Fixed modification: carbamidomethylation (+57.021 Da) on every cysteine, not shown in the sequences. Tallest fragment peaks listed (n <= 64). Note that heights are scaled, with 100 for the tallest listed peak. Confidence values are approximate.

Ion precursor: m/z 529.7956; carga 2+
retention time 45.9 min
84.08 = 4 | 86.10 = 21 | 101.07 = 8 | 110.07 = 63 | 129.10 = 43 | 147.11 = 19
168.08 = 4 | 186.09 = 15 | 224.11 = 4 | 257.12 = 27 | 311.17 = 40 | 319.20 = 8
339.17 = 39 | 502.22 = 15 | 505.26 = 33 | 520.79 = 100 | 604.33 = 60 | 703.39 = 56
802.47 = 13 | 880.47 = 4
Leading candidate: QGAVVVGETAK
Confidence: 99%
Next best: none
PTMs: none
Matched intensity: 74%
Bond coverage: 7 of 10
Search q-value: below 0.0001
Protein match: Probable proton/glutamate-aspartate symporter (gltP, Q88RJ2)
Protein's organism: Pseudomonas putida
Residues whose order the peaks leave open: Q1-G2, G7-E8, T9-A10
Assignments:
84.08 → imm(K-NH3)
101.07 → a1
129.10 → y1-H2O
147.11 → y1
168.08 → b2-H2O
186.09 → b2
257.12 → b3
319.20 → y3
339.17 → b4-NH3
505.26 → y5
520.79 → prec-H2O++
604.33 → y6
703.39 → y7
802.47 → y8

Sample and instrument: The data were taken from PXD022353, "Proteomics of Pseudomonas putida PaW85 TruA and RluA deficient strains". Organism of origin: Pseudomonas putida KT2440. Experimental condition: strain: PaW85 (KT2440 isogenic); material: whole cells; genotype: truA deletion; medium: M9 glucose + casamino acids; time: mid-log phase. Peptides were produced with trypsin as the protease. The experiment used LTQ Orbitrap XL as its mass spectrometer.